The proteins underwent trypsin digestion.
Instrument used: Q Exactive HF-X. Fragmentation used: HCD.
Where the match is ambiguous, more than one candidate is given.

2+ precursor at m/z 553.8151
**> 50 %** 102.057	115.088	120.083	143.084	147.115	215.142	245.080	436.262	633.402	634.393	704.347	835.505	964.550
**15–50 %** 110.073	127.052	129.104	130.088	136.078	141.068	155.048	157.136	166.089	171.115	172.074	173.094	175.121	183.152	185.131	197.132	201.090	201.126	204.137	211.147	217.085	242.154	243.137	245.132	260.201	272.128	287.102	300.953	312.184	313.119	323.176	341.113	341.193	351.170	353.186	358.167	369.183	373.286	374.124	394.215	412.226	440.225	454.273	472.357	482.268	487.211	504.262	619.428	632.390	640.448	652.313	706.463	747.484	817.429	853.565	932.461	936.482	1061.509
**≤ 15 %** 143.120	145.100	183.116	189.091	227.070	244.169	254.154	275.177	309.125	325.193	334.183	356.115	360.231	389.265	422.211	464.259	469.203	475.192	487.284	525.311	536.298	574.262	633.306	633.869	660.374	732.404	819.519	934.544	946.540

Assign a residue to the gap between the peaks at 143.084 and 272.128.
That is a gap of 129.044, so it matches glutamate (E) (residue mass 129.043).

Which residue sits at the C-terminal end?
K (lysine).

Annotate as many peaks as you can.
imm E at 102.057, a2 at 115.088, imm F at 120.083, y1-H2O at 129.104, y1-NH3 at 130.088, b2 at 143.084, y1 at 147.115, y2 at 260.201, b3 at 272.128, SFV internal at 334.183, FVL internal at 360.231, y3 at 373.286, y4 at 472.357, y5 at 619.428, y6 at 706.463, y7 at 835.505, y8-H2O at 946.540, y8 at 964.550

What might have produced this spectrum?
#1 AAEESFVLLK [0.99]
Probably co-isolated: IEDELEDLAEYHGK [z=3] - y2 at 204.137, b2 at 243.137, b3 at 358.167, b4 at 487.211, y4 at 504.262, y5 at 633.306, y6 at 704.347, y7 at 817.429, y8 at 932.461, y9 at 1061.509